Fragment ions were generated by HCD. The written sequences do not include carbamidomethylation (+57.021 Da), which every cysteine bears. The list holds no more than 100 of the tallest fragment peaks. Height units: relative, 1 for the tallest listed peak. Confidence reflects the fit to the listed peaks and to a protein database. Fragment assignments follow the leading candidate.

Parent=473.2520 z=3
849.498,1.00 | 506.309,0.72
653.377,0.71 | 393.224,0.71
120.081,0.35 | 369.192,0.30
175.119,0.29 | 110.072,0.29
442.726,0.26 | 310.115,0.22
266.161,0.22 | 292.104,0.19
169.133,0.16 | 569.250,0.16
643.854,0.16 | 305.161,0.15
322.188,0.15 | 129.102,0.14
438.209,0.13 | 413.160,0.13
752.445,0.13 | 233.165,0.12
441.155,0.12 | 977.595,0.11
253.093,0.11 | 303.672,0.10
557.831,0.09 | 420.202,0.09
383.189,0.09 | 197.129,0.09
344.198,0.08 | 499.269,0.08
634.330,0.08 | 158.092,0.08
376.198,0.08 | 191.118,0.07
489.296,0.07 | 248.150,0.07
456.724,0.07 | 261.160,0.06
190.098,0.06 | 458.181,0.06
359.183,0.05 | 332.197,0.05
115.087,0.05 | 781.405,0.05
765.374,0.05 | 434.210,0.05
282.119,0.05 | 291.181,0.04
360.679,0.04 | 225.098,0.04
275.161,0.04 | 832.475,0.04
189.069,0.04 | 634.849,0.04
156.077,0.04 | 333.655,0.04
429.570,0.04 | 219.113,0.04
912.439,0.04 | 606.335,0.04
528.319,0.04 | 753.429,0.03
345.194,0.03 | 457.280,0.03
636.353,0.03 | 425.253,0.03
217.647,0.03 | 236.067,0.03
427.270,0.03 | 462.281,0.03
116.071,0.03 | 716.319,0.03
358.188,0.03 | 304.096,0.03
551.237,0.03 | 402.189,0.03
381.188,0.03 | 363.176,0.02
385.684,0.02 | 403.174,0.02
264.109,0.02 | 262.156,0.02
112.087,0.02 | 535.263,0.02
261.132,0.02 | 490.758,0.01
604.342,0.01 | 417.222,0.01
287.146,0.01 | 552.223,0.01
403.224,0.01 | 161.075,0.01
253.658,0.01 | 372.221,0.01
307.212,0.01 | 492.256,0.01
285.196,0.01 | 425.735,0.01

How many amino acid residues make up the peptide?
Residues: 12.

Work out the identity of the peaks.
* 110.072 = H immonium
* 112.087 = R-NH3 immonium
* 120.081 = F immonium
* 158.092 = y1-NH3
* 161.075 = a2
* 169.133 = int PV-CO
* 175.119 = y1
* 189.069 = b2
* 191.118 = int AF-CO
* 197.129 = int PV
* 219.113 = int AF
* 225.098 = int DH-CO
* 233.165 = int FL-CO
* 253.093 = int DH
* 253.658 = y4^2
* 261.160 = int FL
* 266.161 = int HK
* 304.096 = b3
* 305.161 = y2-NH3
* 310.115 = int GDH
* 322.188 = y2
* 332.197 = int FLA
* 333.655 = b6^2
* 344.198 = int PVF
* 372.221 = y9^3
* 376.198 = y3-NH3
* 381.188 = int DHK
* 383.189 = b7^2
* 393.224 = y3
* 413.160 = a4
* 425.253 = y7^2
* 429.570 = y11^3
* 438.209 = int GDHK
* 441.155 = b4
* 456.724 = b8^2
* 457.280 = int PVFL
* 462.281 = int HKPV
* 489.296 = y8^2
* 506.309 = y4
* 528.319 = int PVFLA
* 551.237 = b5-H2O
* 552.223 = b5-NH3
* 557.831 = y9^2
* 569.250 = b5
* 606.335 = y10-H2O^2
* 634.849 = y11-H2O^2
* 636.353 = y5-NH3
* 643.854 = y11^2
* 653.377 = y5
* 752.445 = y6
* 765.374 = b7
* 832.475 = y7-NH3
* 849.498 = y7
* 912.439 = b8
* 977.595 = y8

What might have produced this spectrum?
MGDHKPVFLAFR - 99%